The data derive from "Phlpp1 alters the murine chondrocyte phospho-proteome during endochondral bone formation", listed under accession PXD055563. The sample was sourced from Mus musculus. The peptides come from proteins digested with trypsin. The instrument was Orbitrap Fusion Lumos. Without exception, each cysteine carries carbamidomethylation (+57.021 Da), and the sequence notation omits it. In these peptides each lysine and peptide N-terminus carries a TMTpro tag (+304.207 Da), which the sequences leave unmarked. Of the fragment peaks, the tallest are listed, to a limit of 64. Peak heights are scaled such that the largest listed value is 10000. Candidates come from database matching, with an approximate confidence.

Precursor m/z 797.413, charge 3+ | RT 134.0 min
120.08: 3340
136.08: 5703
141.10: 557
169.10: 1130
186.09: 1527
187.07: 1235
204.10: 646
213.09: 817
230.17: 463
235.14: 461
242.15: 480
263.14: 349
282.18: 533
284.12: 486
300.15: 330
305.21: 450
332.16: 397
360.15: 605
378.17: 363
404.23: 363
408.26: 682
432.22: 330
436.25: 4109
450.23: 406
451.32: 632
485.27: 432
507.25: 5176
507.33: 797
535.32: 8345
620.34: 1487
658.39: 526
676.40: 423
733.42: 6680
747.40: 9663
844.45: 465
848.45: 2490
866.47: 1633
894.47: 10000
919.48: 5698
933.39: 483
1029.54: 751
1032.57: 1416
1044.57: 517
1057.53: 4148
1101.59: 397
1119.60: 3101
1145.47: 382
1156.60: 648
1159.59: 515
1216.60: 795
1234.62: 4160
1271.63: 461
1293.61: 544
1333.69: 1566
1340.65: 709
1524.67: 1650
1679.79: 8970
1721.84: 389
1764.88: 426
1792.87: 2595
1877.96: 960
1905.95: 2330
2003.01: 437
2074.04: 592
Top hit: MVPDFYVDSIADLLPALQG + a sodium ion in place of a proton (+21.982 Da) (site open)
Match confidence: probable
Protein: Glycerol-3-phosphate phosphatase (Pgp, Q8CHP8)
Species: Mus musculus
Precursor neutral mass: 2389.217 Da
Ions assigned:
120.08	imm(F)
136.08	imm(Y)
141.10	int(PA-28)
169.10	int(PA)
186.09	y2-18
187.07	y2-17
204.10	y2
213.09	int(PD)
235.14	int(YV-28)
242.15	int(LQ)
263.14	int(YV)
282.18	int(LPA)
300.15	y3-17
305.21	whole tag
360.15	int(PDF)
378.17	int(YVD)
408.26	a1
436.25	b1
485.27	y5
507.33	a2
535.32	b2
747.40	b4
848.45	y8
866.47	a5
894.47	b5
919.48	y9
1029.54	a6
1032.57	y10
1057.53	b6
1101.59	y11-18
1119.60	y11
1156.60	b7
1216.60	y12-18
1234.62	y12
1271.63	b8
1333.69	y13
1340.65	b9-18
1679.79	b12
1764.88	a13
1792.87	b13
1877.96	a14
1905.95	b14
2003.01	b15
2074.04	b16